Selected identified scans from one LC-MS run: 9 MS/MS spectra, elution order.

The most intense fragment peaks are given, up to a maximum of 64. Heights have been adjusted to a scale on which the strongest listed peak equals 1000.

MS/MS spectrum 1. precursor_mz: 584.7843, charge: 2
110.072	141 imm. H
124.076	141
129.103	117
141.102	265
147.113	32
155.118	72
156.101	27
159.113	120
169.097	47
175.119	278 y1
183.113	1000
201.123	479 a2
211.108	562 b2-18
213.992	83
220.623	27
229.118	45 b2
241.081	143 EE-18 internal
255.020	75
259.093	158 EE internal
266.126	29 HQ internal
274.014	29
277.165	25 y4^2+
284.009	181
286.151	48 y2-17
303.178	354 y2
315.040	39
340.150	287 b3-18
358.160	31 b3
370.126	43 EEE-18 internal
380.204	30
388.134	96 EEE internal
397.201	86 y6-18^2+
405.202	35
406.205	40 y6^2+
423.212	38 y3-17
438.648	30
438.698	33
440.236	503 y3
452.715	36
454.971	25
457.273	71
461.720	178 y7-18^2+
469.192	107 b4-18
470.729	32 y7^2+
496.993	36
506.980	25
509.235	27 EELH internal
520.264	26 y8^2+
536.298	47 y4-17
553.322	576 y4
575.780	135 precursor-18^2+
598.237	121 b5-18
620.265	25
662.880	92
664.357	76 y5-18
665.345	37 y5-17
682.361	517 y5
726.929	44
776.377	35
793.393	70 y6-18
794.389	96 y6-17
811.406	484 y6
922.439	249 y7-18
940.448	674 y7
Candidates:
#1 [Acetyl]-SVEEELHQR, 0.99
From protein: Mitogen-activated protein kinase kinase kinase kinase 3 (MAP4K3, Q8IVH8)
Position in protein: 398-406
Measured neutral mass: 1167.554 Da

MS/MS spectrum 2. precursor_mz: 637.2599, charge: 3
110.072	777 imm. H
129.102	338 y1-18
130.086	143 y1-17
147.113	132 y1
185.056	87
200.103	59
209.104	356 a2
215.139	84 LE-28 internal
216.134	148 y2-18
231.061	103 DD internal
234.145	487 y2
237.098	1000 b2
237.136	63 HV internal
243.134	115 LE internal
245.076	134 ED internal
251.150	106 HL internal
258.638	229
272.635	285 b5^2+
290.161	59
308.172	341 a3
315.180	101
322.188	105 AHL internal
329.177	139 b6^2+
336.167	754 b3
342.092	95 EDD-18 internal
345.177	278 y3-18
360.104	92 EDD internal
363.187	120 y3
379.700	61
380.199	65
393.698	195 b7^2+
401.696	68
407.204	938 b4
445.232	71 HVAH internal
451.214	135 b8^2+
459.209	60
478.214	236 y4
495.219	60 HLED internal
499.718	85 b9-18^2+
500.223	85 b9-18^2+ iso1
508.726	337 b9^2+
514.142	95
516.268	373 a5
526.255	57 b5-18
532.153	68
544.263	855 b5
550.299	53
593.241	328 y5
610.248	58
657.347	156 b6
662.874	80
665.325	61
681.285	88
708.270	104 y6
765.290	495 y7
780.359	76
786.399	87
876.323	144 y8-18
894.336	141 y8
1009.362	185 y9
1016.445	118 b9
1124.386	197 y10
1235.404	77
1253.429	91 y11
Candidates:
#1 [Acetyl]-GHVAHLEDDEGDDDESK, 0.99
From protein: Mitogen-activated protein kinase kinase kinase kinase 3 (MAP4K3, Q8IVH8)
Position in protein: 407-423
Measured neutral mass: 1908.758 Da

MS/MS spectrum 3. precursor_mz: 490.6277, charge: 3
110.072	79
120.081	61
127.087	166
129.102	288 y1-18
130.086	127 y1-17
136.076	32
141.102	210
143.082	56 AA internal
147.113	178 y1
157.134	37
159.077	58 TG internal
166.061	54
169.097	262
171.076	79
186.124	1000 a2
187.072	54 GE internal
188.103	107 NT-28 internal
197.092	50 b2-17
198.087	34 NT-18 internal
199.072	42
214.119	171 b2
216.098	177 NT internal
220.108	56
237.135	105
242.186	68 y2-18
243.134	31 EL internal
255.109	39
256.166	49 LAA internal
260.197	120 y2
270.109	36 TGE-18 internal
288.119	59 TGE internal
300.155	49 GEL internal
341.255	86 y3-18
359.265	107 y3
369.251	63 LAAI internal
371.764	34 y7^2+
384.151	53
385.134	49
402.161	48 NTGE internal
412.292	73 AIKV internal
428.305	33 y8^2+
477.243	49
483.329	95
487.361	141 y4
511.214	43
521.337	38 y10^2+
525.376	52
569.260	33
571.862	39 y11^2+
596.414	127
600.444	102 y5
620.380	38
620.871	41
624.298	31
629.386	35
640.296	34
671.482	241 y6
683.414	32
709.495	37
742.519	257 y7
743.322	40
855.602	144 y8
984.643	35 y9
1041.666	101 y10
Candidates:
#1 NVNTGELAAIKVIK, 0.99
From protein: Mitogen-activated protein kinase kinase kinase kinase 3 (MAP4K3, Q8IVH8)
Position in protein: 35-48
Measured neutral mass: 1468.861 Da

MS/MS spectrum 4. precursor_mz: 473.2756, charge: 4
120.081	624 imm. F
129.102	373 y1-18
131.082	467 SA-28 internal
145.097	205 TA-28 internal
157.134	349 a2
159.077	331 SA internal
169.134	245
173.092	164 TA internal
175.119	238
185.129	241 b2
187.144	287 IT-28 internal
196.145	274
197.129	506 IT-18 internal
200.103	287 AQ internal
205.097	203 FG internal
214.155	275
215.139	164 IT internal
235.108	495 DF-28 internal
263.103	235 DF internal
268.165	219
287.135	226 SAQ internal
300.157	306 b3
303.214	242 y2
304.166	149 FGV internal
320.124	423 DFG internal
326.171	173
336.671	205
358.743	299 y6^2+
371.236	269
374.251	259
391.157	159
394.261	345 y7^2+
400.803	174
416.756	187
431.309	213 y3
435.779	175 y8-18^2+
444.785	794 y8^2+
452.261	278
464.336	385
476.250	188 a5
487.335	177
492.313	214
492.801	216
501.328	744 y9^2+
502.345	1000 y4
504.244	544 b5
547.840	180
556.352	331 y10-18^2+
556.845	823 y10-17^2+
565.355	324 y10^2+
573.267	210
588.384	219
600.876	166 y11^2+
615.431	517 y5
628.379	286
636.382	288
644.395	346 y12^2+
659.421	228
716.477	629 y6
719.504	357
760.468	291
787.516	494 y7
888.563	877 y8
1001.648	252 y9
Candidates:
#1 LADFGVSAQITATIAKRK, 0.99
From protein: Mitogen-activated protein kinase kinase kinase kinase 3 (MAP4K3, Q8IVH8)
Position in protein: 152-169
Measured neutral mass: 1889.073 Da

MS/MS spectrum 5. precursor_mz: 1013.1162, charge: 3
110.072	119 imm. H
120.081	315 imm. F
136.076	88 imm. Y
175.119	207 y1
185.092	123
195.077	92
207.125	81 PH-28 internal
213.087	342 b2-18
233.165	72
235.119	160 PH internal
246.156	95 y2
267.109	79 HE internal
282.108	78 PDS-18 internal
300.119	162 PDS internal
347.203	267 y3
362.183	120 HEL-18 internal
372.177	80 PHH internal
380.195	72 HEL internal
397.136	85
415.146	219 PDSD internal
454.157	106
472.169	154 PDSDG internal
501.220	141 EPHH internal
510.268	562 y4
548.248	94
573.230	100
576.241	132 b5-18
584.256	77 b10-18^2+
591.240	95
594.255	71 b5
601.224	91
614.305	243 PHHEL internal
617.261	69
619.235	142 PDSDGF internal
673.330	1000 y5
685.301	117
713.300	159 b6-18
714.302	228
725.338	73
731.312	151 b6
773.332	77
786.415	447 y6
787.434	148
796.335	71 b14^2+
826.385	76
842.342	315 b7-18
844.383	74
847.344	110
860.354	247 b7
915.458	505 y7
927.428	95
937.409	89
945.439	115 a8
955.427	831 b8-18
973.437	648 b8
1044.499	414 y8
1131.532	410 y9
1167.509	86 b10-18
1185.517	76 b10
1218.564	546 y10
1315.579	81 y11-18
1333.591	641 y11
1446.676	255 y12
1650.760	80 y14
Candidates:
#1 ETEPHHELPDSDGFLDSSEEIYYTAR, 0.99
From protein: Mitogen-activated protein kinase kinase kinase kinase 3 (MAP4K3, Q8IVH8)
Position in protein: 345-370
Measured neutral mass: 3036.327 Da

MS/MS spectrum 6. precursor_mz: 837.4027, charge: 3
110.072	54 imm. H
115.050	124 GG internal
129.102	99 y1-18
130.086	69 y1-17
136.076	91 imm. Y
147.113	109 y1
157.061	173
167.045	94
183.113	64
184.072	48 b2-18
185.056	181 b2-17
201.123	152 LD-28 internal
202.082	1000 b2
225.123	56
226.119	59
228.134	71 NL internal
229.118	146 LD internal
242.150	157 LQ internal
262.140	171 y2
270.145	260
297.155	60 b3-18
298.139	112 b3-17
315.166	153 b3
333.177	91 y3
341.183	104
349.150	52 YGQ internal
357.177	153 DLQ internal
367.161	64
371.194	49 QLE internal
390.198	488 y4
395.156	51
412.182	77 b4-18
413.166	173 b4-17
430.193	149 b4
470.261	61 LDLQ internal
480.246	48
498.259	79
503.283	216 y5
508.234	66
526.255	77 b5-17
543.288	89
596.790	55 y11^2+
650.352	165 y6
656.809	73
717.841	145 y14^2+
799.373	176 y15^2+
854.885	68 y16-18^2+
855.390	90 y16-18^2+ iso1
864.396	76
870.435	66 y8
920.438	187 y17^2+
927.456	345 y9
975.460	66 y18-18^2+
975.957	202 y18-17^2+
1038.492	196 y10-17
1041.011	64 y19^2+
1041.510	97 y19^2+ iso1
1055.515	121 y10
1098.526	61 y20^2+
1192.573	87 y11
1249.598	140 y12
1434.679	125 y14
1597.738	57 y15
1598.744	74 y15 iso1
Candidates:
#1 SNLDLQLEYGQGHQGGYFLGAN[Deamidated]K, 0.99
From protein: Mitogen-activated protein kinase kinase kinase kinase 3 (MAP4K3, Q8IVH8)
Position in protein: 371-393
Measured neutral mass: 2509.186 Da

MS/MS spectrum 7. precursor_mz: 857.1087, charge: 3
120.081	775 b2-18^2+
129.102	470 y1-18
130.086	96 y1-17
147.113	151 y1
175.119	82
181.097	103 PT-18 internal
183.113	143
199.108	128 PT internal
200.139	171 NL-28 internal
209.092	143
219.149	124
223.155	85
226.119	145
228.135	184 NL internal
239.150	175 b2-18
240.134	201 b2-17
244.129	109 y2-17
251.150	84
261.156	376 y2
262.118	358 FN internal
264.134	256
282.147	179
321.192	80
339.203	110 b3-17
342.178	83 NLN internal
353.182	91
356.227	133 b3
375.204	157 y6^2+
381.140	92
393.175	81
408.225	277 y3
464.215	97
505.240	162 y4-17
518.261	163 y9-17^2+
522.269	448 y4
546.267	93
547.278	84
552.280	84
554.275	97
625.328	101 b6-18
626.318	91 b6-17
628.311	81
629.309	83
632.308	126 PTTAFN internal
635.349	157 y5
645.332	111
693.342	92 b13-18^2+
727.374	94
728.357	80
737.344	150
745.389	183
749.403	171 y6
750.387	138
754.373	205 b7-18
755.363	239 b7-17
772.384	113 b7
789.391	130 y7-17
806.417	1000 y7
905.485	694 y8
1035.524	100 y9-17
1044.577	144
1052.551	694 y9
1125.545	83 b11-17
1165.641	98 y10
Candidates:
#1 QKVEGTEPTTAFNLFVGNLNFNK isolated at M+1, 0.90
From protein: Nucleolin (NCL, P19338)
Position in protein: 296-318
Measured neutral mass: 2568.304 Da (M+1 peak)

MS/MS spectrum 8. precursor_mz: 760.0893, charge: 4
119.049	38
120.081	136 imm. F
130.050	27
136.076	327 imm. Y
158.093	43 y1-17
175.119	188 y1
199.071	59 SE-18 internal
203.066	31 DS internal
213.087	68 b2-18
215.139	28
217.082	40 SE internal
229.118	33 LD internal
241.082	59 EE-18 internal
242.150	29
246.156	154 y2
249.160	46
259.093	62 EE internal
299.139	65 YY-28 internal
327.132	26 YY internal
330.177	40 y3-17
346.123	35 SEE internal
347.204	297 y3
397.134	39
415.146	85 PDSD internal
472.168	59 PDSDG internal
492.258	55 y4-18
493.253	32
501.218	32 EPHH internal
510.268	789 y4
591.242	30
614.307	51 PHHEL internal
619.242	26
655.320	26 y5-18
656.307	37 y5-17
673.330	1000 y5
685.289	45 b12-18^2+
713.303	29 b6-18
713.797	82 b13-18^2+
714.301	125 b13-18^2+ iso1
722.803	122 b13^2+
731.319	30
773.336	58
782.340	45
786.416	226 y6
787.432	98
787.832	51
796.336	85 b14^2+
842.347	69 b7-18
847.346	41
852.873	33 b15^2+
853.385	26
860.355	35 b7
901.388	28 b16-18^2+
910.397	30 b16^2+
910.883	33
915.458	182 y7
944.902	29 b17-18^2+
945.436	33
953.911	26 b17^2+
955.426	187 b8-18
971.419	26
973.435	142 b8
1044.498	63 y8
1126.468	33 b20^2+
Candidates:
#1 ETEPHHELPDSDGFLDSSEEIYYTAR, 0.99
From protein: Mitogen-activated protein kinase kinase kinase kinase 3 (MAP4K3, Q8IVH8)
Position in protein: 345-370
Measured neutral mass: 3036.328 Da

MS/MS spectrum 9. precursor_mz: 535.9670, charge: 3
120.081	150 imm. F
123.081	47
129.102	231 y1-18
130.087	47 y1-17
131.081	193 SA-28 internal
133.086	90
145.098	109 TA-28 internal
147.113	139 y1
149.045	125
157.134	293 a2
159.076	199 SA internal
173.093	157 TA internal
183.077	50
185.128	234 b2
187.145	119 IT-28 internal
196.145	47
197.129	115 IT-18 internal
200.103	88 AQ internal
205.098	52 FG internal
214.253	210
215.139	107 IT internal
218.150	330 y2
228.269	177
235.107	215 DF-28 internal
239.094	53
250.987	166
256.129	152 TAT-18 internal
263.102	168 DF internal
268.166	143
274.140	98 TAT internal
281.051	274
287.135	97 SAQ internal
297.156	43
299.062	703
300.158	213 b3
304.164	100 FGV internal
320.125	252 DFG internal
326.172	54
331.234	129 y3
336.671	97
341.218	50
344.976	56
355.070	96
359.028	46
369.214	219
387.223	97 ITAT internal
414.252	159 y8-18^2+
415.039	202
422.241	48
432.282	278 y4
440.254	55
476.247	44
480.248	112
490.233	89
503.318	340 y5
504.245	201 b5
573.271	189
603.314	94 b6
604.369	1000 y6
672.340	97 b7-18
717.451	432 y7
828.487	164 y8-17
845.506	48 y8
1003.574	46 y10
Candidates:
#1 LADFGVSAQITATIAK, 0.99
From protein: Mitogen-activated protein kinase kinase kinase kinase 3 (MAP4K3, Q8IVH8)
Position in protein: 152-167
Measured neutral mass: 1604.879 Da

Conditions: Organism of origin: Homo sapiens. For digestion, trypsin was used. Fragmentation: HCD.